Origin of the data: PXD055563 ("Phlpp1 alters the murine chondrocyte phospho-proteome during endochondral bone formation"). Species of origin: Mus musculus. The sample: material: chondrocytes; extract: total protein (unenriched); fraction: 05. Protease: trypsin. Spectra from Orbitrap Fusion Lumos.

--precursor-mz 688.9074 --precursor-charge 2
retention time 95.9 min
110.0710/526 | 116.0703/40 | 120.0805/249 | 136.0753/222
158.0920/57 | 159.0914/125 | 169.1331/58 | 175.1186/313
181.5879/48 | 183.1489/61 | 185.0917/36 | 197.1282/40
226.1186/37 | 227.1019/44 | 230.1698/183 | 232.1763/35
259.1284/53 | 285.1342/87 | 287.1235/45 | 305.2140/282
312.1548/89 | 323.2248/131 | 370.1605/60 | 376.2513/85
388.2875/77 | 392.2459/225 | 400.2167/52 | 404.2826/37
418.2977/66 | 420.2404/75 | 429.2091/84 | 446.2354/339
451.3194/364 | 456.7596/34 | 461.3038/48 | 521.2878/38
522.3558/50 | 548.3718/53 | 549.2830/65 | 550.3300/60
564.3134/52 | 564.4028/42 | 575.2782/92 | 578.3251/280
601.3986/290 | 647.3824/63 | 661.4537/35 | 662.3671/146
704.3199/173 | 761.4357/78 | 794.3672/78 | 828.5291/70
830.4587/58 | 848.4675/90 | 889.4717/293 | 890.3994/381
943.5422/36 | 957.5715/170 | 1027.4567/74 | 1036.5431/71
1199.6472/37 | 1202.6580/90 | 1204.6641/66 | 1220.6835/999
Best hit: (tmtpro)-DELVSILQR
Confidence in the match: 99%
Modifications: a TMTpro tag on the N-terminus; Monoisotopic mass: 1375.7996 Da; Explained intensity: 20%; Source protein: Origin recognition complex subunit 3 (Orc3, Q9JK30); Protein's organism: Mus musculus; Neutral mass: 1375.800 Da; Order not fixed by the main ion series: I6-Q8
Assigned peaks:
110.0710/526 = none | 116.0703/40 = none | 120.0805/249 = none | 136.0753/222 = none
158.0920/57 = y1-NH3 | 159.0914/125 = none | 169.1331/58 = none | 175.1186/313 = y1
181.5879/48 = none | 183.1489/61 = none | 185.0917/36 = none | 197.1282/40 = none
226.1186/37 = none | 227.1019/44 = none | 230.1698/183 = none | 232.1763/35 = none
259.1284/53 = none | 285.1342/87 = none | 287.1235/45 = none | 305.2140/282 = cleaved tag
312.1548/89 = none | 323.2248/131 = none | 370.1605/60 = none | 376.2513/85 = none
388.2875/77 = none | 392.2459/225 = a1 | 400.2167/52 = none | 404.2826/37 = none
418.2977/66 = none | 420.2404/75 = b1 | 429.2091/84 = none | 446.2354/339 = none
451.3194/364 = none | 456.7596/34 = none | 461.3038/48 = none | 521.2878/38 = a2
522.3558/50 = none | 548.3718/53 = none | 549.2830/65 = b2 | 550.3300/60 = none
564.3134/52 = none | 564.4028/42 = none | 575.2782/92 = none | 578.3251/280 = none
601.3986/290 = none | 647.3824/63 = none | 661.4537/35 = none | 662.3671/146 = b3
704.3199/173 = none | 761.4357/78 = b4 | 794.3672/78 = none | 828.5291/70 = y7
830.4587/58 = b5-H2O | 848.4675/90 = b5 | 889.4717/293 = none | 890.3994/381 = none
943.5422/36 = b6-H2O | 957.5715/170 = y8 | 1027.4567/74 = none | 1036.5431/71 = none
1199.6472/37 = none | 1202.6580/90 = none | 1204.6641/66 = none | 1220.6835/999 = none
Probably co-isolated: (tmtpro)-SWPVDFHWEEPSSR, 3+, precursor 688.34. Ions: y4 446.2354, y5 575.2782, b2 578.3251, y6 704.3199, b5 889.4717, y7 890.3994, y8 1027.4567, b6 1036.5431